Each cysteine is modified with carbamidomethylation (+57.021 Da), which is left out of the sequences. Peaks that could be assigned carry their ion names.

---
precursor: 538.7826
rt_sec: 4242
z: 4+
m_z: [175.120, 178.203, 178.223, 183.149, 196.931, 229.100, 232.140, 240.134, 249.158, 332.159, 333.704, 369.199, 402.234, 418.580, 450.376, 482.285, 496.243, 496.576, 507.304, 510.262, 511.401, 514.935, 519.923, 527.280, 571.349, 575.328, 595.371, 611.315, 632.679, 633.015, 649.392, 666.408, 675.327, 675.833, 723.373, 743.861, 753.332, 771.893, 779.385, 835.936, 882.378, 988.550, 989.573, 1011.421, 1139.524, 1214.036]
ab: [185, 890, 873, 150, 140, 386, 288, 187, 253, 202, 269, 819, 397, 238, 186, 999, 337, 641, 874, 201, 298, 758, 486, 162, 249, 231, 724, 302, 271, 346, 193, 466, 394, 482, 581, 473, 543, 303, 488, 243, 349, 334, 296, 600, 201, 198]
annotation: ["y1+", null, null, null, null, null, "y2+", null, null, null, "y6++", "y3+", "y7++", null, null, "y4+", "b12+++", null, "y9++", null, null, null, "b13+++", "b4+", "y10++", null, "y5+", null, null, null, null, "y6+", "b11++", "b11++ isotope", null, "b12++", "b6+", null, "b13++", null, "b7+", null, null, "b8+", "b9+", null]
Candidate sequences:
  CLPRQ[-17.0265]DEEKPLHALLHGR, medium

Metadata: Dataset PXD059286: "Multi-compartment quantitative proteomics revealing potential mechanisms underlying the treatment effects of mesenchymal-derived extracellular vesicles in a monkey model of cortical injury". The sample derives from Macaca mulatta. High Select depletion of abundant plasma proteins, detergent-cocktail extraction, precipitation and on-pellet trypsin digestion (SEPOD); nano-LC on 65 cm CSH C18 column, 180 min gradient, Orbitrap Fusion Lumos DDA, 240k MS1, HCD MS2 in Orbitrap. Recorded for this sample: material: depleted plasma; health: cortical injury of primary motor cortex; time: 14 days after injury (before second infusion). Peptides were generated by digestion with trypsin. Fragmentation by HCD; spectra measured on Orbitrap Fusion Lumos.